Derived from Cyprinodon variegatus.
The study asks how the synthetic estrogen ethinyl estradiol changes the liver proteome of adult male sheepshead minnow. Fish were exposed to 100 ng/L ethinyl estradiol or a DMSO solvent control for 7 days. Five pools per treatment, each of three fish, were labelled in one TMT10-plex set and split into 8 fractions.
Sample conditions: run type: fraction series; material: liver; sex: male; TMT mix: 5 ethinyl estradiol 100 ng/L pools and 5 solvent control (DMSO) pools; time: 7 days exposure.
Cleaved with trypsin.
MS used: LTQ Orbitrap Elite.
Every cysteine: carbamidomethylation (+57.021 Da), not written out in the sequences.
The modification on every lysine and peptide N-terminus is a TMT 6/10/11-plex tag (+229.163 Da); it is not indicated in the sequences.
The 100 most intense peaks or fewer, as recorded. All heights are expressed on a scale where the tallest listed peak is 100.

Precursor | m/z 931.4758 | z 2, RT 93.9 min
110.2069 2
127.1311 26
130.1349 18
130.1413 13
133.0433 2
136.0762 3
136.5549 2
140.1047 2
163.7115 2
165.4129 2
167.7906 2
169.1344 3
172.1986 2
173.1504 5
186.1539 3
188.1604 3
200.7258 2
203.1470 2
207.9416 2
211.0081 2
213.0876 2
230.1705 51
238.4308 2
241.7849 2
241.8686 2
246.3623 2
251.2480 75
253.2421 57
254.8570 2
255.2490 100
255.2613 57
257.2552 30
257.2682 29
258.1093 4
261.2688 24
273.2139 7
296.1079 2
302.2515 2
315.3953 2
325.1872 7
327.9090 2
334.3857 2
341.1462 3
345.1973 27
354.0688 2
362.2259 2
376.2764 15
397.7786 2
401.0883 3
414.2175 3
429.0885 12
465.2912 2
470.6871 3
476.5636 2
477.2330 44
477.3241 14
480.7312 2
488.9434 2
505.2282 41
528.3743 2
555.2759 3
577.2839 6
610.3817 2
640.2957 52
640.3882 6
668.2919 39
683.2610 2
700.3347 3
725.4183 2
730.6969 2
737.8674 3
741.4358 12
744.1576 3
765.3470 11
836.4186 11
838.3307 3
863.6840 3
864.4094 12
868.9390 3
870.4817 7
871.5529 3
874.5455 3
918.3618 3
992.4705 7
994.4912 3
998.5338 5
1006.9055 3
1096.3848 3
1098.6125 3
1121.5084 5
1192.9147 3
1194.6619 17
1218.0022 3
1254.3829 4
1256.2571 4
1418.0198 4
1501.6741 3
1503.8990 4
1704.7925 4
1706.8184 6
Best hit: DCYPVQETYTK
Chance of being right: 99%
Modifications: only the fixed ones
Monoisotopic mass: 1860.9333 Da
Precursor mass error: +2.0 ppm
Intensity explained: 44%
Source protein: Mammalian ependymin-related protein 1 (A0A3Q2CS84)
Measured neutral mass: 1860.937 Da
Peak assignments:
m/z 127.1311: reporter
m/z 130.1349: reporter
m/z 130.1413: reporter
m/z 133.0433: Imm-C(cam)
m/z 136.0762: Imm-Y
m/z 230.1705: intact tag
m/z 325.1872: internal-PVQ
m/z 345.1973: b1
m/z 376.2764: y1
m/z 477.2330: a2
m/z 477.3241: y2
m/z 505.2282: b2
m/z 555.2759: internal-PVQET
m/z 640.2957: a3
m/z 640.3882: y3
m/z 668.2919: b3
m/z 741.4358: y4
m/z 765.3470: b4
m/z 836.4186: a5
m/z 864.4094: b5
m/z 870.4817: y5
m/z 992.4705: b6
m/z 998.5338: y6
m/z 1121.5084: b7
m/z 1194.6619: y8